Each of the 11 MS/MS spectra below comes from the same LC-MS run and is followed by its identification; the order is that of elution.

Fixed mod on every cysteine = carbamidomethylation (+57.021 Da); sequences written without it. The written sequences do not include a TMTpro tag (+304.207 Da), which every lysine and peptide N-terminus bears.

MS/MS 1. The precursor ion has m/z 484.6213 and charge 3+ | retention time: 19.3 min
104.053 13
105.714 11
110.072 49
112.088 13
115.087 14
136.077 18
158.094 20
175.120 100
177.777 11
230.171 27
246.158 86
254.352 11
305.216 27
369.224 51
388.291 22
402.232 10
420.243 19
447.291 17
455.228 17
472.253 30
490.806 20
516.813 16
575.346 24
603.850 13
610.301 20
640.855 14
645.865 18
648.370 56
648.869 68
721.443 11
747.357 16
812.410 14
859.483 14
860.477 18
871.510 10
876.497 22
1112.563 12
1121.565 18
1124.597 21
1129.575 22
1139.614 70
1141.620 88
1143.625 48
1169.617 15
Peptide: DQKPEAR
Conf.: very likely, 95%
What each peak is: 112.088 Imm-R-17; 158.094 y1-17; 175.120 y1; 246.158 y2; 305.216 whole tag; 420.243 b1; 455.228 y4-17; 472.253 y4; 490.806 b3(2+); 516.813 y6(2+); 603.850 b5(2+)

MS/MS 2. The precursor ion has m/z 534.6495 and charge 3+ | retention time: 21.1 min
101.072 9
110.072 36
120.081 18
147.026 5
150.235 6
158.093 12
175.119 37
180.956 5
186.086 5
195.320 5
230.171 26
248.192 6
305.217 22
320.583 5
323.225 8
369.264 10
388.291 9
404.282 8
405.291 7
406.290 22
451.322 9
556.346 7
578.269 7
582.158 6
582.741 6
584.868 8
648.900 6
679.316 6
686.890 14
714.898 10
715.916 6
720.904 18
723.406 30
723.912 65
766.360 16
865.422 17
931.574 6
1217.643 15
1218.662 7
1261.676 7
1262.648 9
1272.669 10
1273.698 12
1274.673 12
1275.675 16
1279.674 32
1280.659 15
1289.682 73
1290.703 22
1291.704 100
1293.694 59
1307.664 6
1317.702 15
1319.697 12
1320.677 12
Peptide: KVSTSGQMR
Conf.: very likely, 90%
What each peak is: 101.072 Imm-Q; 158.093 y1-17; 175.119 y1; 305.217 whole tag; 369.264 b1(2+); 556.346 b5(2+); 578.269 y5; 584.868 b6(2+); 648.900 b7(2+); 679.316 y6; 766.360 y7; 865.422 y8

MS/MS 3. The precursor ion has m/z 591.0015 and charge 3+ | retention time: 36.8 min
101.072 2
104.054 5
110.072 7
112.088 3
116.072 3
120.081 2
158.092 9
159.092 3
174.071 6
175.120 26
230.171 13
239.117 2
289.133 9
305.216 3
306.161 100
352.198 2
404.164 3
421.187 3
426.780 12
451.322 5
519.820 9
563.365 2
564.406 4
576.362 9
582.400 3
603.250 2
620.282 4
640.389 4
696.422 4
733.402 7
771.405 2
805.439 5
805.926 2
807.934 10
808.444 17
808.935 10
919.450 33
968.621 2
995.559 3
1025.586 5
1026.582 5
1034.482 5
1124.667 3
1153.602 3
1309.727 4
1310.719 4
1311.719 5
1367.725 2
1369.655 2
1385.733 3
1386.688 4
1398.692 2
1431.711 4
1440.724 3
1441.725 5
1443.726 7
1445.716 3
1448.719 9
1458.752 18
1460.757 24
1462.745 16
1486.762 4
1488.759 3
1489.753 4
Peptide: KDWLQADMR
Conf.: near certain, 99%
What each peak is: 101.072 Imm-Q; 104.054 Imm-M; 112.088 Imm-R-17; 158.092 y1-17; 159.092 Imm-W; 175.120 y1; 289.133 y2-17; 305.216 whole tag; 306.161 y2; 404.164 y3-17; 421.187 y3; 426.780 b2(2+); 519.820 b3(2+); 576.362 b4(2+); 603.250 y5-17; 620.282 y5; 640.389 b5(2+); 919.450 y7; 1034.482 y8

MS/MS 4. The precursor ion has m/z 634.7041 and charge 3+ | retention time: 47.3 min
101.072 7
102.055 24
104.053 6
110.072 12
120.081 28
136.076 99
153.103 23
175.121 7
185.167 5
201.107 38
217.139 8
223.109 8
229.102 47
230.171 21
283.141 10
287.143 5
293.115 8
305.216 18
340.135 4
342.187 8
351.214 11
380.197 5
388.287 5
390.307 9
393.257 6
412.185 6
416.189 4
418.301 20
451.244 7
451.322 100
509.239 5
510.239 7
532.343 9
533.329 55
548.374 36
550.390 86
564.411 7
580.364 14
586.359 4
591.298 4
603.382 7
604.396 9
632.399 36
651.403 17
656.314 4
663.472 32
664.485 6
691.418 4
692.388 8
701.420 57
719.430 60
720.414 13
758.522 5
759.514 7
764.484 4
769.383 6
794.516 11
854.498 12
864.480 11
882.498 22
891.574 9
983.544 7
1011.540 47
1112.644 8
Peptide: LDVSYEPMIVK
Conf.: near certain, 99%
What each peak is: 102.055 Imm-E; 104.053 Imm-M; 136.076 Imm-Y; 201.107 internal PM-28; 229.102 internal PM; 293.115 internal YE; 305.216 whole tag; 342.187 internal PMI; 390.307 a1; 418.301 b1; 451.322 y1; 533.329 b2; 550.390 y2; 604.396 a3; 632.399 b3; 663.472 y3; 701.420 b4-18; 719.430 b4; 794.516 y4; 854.498 a5; 864.480 b5-18; 882.498 b5; 891.574 y5; 983.544 a6; 1011.540 b6

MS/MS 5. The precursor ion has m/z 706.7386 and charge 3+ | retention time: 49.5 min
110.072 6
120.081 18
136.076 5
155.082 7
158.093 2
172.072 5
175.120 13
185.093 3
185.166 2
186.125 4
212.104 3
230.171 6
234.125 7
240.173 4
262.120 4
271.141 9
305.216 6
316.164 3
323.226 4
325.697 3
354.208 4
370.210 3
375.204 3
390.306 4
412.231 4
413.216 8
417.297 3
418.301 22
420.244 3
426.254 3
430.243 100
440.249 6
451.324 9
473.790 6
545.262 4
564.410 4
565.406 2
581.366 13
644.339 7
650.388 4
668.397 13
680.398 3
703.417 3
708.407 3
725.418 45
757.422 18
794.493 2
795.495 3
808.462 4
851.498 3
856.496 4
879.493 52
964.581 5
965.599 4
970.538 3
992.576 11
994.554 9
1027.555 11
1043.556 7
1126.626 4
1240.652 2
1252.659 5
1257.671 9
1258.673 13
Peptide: LYSGPGIVGNVLVDPSAR
Conf.: near certain, 99%
What each peak is: 136.076 Imm-Y; 155.082 internal GP; 158.093 y1-17; 172.072 internal GN; 175.120 y1; 185.093 internal PS; 212.104 internal GPG; 271.141 internal VGN; 305.216 whole tag; 316.164 y3-17; 370.210 y7-18(2+); 390.306 a1; 412.231 y4-18; 413.216 y4-17; 418.301 b1; 430.243 y4; 581.366 b2; 644.339 y6; 650.388 b3-18; 668.397 b3; 725.418 b4; 757.422 y7; 851.498 a6; 856.496 y8; 879.493 b6; 964.581 a7; 970.538 y9; 992.576 b7; 1027.555 y10; 1126.626 y11

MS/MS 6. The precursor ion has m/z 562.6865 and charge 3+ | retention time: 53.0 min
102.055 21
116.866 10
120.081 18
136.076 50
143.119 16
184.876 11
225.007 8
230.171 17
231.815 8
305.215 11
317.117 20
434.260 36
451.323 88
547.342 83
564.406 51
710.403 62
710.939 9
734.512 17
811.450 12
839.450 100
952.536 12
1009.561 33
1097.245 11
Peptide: ELYELGLLK
Conf.: near certain, 99%
What each peak is: 102.055 Imm-E; 136.076 Imm-Y; 305.215 whole tag; 434.260 b1; 451.323 y1; 547.342 b2; 564.406 y2; 710.403 b3; 734.512 y4; 811.450 a4; 839.450 b4; 952.536 b5; 1009.561 b6

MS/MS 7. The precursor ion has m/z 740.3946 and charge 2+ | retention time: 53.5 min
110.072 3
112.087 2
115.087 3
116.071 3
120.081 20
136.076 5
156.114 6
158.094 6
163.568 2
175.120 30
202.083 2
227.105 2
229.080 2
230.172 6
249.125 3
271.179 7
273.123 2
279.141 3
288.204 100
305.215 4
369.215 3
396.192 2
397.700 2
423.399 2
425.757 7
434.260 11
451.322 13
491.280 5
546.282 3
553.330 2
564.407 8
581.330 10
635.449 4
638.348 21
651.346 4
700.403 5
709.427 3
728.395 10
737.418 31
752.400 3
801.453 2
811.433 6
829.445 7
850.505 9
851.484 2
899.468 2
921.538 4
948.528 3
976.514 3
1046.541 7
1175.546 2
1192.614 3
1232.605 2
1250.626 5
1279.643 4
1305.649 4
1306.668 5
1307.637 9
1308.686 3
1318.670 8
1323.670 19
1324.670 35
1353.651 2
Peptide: EFFTFTDLR
Conf.: near certain, 99%
What each peak is: 112.087 Imm-R-17; 120.081 Imm-F; 158.094 y1-17; 175.120 y1; 249.125 internal FT; 271.179 y2-17; 288.204 y2; 305.215 whole tag; 396.192 internal FFT; 434.260 b1; 553.330 a2; 581.330 b2; 651.346 y5; 700.403 a3; 728.395 b3; 752.400 y6; 801.453 a4; 811.433 b4-18; 829.445 b4; 899.468 y7; 976.514 b5; 1046.541 y8

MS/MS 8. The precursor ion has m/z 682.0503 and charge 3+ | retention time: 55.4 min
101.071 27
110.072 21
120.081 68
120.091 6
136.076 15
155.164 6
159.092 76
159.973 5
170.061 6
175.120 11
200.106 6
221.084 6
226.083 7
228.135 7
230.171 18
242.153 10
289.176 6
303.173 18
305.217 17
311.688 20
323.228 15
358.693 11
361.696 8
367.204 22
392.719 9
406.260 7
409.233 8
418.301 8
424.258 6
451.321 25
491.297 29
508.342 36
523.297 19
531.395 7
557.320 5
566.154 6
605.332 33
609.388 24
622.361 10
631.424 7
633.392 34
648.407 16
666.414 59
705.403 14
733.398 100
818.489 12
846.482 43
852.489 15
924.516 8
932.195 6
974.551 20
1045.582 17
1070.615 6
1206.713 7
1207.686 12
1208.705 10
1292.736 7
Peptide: WNQLQAFWGTGK
Conf.: near certain, 99%
What each peak is: 101.071 Imm-Q; 120.081 Imm-F; 159.092 Imm-W; 200.106 internal QA; 242.153 internal QL; 305.217 whole tag; 451.321 y1; 491.297 b1; 508.342 y2; 605.332 b2; 609.388 y3; 648.407 y4-18; 666.414 y4; 705.403 a3; 733.398 b3; 818.489 a4; 846.482 b4; 852.489 y5; 974.551 b5; 1045.582 b6; 1070.615 y7

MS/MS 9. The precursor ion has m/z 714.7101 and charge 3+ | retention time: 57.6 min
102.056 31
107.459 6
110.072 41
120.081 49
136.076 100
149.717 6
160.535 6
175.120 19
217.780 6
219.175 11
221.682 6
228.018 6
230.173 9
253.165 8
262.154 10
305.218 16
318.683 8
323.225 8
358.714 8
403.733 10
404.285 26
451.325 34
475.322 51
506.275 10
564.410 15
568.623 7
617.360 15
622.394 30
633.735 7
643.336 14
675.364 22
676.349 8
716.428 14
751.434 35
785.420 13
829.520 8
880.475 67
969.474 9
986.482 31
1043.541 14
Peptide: VAFEEYISNAAHMLSR
Conf.: near certain, 99%
What each peak is: 102.056 Imm-E; 110.072 Imm-H; 120.081 Imm-F; 136.076 Imm-Y; 175.120 y1; 262.154 y2; 305.218 whole tag; 404.285 b1; 475.322 b2; 506.275 y4; 622.394 b3; 643.336 y5; 751.434 b4; 785.420 y7; 880.475 b5; 969.474 y9-17; 986.482 y9; 1043.541 b6

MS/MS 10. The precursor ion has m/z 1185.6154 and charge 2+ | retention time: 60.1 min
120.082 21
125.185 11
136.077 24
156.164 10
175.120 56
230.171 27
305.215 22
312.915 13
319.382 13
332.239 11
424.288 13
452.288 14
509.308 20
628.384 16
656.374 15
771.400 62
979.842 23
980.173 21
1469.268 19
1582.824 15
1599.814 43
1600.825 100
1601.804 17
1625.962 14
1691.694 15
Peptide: FGFDPFISSNIQYFLDR
Conf.: very likely, 90%
What each peak is: 120.082 Imm-F; 136.077 Imm-Y; 175.120 y1; 305.215 whole tag; 424.288 a1; 452.288 b1; 509.308 b2; 628.384 a3; 656.374 b3; 771.400 b4; 1599.814 y13

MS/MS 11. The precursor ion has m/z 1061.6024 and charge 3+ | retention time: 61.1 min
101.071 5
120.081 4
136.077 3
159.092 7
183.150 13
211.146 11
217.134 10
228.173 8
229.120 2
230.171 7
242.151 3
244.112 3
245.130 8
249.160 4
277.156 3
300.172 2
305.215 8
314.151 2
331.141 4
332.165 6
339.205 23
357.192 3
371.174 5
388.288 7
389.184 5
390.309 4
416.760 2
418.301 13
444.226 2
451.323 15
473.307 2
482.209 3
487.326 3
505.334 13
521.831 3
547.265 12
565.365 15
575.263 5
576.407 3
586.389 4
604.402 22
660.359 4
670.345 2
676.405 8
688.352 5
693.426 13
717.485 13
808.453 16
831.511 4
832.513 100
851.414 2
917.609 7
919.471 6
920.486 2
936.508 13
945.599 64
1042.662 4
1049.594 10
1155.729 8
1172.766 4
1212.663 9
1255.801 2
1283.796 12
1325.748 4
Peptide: LSVLDLPLQPFSGWLYLQDQNK
Conf.: near certain, 99%
What each peak is: 101.071 Imm-Q; 120.081 Imm-F; 136.077 Imm-Y; 159.092 Imm-W; 183.150 internal LP-28; 211.146 internal LP; 217.134 internal PF-28; 229.120 internal LD; 242.151 internal LQ; 244.112 internal GW; 245.130 internal PF; 249.160 internal LY-28; 277.156 internal LY; 300.172 internal WL; 305.215 whole tag; 331.141 internal SGW; 339.205 internal PLQ; 357.192 internal GWL; 389.184 internal PFSG; 390.309 a1; 418.301 b1; 444.226 internal SGWL; 451.323 y1; 487.326 b2-18; 505.334 b2; 565.365 y2; 575.263 internal PFSGW; 576.407 a3; 586.389 b3-18; 604.402 b3; 676.405 y3-17; 688.352 internal PFSGWL; 693.426 y3; 717.485 b4; 808.453 y4; 832.513 b5; 917.609 a6; 936.508 y5; 945.599 b6; 1049.594 y6; 1155.729 b8; 1212.663 y7; 1255.801 a9; 1283.796 b9; 1325.748 y8

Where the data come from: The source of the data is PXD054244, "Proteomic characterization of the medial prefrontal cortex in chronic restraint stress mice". The biological source of the sample is Mus musculus. The sample: material: medial prefrontal cortex. Enzyme: trypsin. The instrument was Orbitrap Fusion Lumos.